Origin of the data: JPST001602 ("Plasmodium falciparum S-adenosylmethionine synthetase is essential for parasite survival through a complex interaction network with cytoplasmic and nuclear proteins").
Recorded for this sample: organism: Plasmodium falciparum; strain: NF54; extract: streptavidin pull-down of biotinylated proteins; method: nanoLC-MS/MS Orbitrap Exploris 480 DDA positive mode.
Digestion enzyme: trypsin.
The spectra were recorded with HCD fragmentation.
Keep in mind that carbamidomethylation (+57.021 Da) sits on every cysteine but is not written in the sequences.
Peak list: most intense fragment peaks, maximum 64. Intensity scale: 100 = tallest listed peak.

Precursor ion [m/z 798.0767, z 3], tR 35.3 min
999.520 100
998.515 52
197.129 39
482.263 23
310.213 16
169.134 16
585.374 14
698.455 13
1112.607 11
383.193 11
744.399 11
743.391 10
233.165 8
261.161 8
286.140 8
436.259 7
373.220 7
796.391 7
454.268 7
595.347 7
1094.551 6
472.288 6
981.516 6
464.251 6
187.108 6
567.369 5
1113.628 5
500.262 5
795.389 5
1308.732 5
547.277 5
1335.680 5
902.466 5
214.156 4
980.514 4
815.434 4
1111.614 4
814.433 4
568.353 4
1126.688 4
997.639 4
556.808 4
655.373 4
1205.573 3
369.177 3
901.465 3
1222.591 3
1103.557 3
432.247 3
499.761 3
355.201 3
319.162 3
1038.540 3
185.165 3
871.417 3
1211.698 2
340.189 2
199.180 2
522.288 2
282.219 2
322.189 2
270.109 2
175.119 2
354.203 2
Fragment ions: y1 +R (175.12); y3 +PT (373.22); y4 +V (472.29); y5 +I (585.37); y6 +I (698.46); y9 +SIV (997.64); y10 +E (1126.69); y17++ (980.51); y19++ +MD (1103.56); b2 +SV (187.11); y5-NH3 (568.35); y19-H2O++ (1094.55)
Suggested sequence: SVMDFQEEDGKESIVIIVPTR, highly likely, 90%
Formula: C104H170N26O36S
Monoisotopic mass: 2391.1992 Da
Precursor error: +3.8 ppm
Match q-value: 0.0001
Residues the ladder does not order: S1-V2, M3-D4, F5-K11, S13-V15, P19-T20